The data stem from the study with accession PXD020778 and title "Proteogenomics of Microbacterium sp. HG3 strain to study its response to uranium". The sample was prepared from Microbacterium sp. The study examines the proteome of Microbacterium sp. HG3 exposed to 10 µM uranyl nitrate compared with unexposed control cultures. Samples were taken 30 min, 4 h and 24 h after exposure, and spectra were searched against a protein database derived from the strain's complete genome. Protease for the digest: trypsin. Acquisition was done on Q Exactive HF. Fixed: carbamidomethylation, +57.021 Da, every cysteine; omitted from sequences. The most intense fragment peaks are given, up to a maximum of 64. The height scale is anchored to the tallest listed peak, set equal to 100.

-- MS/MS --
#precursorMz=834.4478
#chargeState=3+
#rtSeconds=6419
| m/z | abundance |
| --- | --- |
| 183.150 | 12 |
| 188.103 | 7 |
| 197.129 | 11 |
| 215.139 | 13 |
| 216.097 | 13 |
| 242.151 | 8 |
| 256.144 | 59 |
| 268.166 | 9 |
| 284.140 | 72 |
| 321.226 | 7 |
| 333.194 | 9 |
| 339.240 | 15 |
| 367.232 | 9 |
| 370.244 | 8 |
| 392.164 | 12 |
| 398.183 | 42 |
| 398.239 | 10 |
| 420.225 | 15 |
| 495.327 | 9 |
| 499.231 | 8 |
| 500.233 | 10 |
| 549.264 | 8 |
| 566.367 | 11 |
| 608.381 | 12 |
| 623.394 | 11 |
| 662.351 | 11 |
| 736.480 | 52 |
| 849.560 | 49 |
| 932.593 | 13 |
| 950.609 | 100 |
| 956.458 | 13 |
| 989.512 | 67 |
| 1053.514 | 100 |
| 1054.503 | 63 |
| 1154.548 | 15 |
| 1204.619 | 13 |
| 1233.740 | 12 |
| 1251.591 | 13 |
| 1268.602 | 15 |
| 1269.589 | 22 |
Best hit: KPIGVAGLITPWNTPFM(+15.99)LESWK (confidence 99%)
Modified residues: oxidation on M17; Calculated mass: 2500.3188 Da; Precursor error: +1.1 ppm; Explained intensity: 84%; Neutral mass: 2500.322 Da
Matched peaks:
y2 +WK: 333.194
y3 +S: 420.225
y4 +E: 549.264
y5 +L: 662.351
y7 +FM(+15.99): 956.458
y8 +P: 1053.514
y9 +T: 1154.548
y10 +N: 1268.602
b3 +KPI: 339.240
b5 +GV: 495.327
b6 +A: 566.367
b7 +G: 623.394
b8 +L: 736.480
b9 +I: 849.560
b10 +T: 950.609
b12 +PW: 1233.740
y8-CH4SO: 989.512
y10-NH3: 1251.591
b3-H2O: 321.226
b10-H2O: 932.593
NT-CO internal: 188.103
IT-H2O internal: 197.129
IT internal: 215.139
NT internal: 216.097
AGL internal: 242.151
PW-CO internal: 256.144
PIG internal: 268.166
PW internal: 284.140
PFM(+15.99) internal: 392.164
PWN internal: 398.183
TPWN internal: 499.231